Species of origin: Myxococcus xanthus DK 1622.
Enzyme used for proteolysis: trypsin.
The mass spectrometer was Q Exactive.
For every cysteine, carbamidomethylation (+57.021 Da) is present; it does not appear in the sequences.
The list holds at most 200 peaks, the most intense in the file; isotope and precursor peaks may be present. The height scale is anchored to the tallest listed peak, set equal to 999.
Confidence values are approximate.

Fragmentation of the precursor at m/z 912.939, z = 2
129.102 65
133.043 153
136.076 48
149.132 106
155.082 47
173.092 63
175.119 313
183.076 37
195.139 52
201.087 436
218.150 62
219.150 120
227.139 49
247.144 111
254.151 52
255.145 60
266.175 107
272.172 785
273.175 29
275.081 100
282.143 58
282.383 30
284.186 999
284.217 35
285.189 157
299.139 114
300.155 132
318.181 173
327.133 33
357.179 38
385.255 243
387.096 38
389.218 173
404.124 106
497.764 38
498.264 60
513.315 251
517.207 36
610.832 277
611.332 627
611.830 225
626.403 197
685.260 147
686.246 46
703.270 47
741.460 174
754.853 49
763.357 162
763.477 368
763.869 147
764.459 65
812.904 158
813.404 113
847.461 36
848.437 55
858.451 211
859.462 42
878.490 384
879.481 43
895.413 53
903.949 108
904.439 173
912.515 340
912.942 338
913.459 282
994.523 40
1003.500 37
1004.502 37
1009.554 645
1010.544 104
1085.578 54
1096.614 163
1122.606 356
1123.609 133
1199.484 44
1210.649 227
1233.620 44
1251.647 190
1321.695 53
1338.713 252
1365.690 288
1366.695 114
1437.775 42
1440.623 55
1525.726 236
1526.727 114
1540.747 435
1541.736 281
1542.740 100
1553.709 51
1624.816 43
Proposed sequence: EAVCNELMDHLQIPR (confidence 99%)
Modified residues: only the fixed ones
Formula: C76H125N23O25S2
Theoretical neutral mass: 1823.8658 Da
Share of listed intensity explained: 44%
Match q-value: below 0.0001
Protein: Uncharacterized protein (MXAN_4685, Q1D3C2)
Protein's organism: Myxococcus xanthus
Measured neutral mass: 1823.863 Da
Labelled peaks:
m/z 175.119: y1
m/z 272.172: y2
m/z 385.255: y3
m/z 513.315: y4
m/z 626.403: y5
m/z 878.490: y7
m/z 1122.606: y9
m/z 1251.647: y10
m/z 1365.690: y11
m/z 1525.726: y12
m/z 763.357: y12++
m/z 1624.816: y13
m/z 812.904: y13++
m/z 201.087: b2
m/z 300.155: b3
m/z 703.270: b6
m/z 1199.484: b10
m/z 1440.623: b12
m/z 1553.709: b13
m/z 255.145: y2-NH3
m/z 754.853: y12-NH3++
m/z 183.076: b2-H2O
m/z 282.143: b3-H2O
m/z 685.260: b6-H2O
m/z 686.246: b6-NH3
m/z 173.092: a2
m/z 903.949: prec-H2O++
m/z 904.439: prec-NH3++
m/z 912.942: prec++
m/z 275.081: int(CN)
m/z 357.179: int(NEL)
m/z 404.124: int(CNE)
m/z 517.207: int(CNEL)
m/z 133.043: imm. C(cam)
m/z 273.175: y2 isotope
m/z 813.404: y13++ isotope
m/z 1123.609: y9 isotope
m/z 1366.695: y11 isotope
m/z 1526.727: y12 isotope
Looks chimeric with: FVAAVQNSPGNPATALLR/2 at m/z 913.50, with b2 247.144, b3 318.181, b4 389.218, y7 741.460, y11 1096.614, y12 1210.649, y13 1338.713, y14 1437.775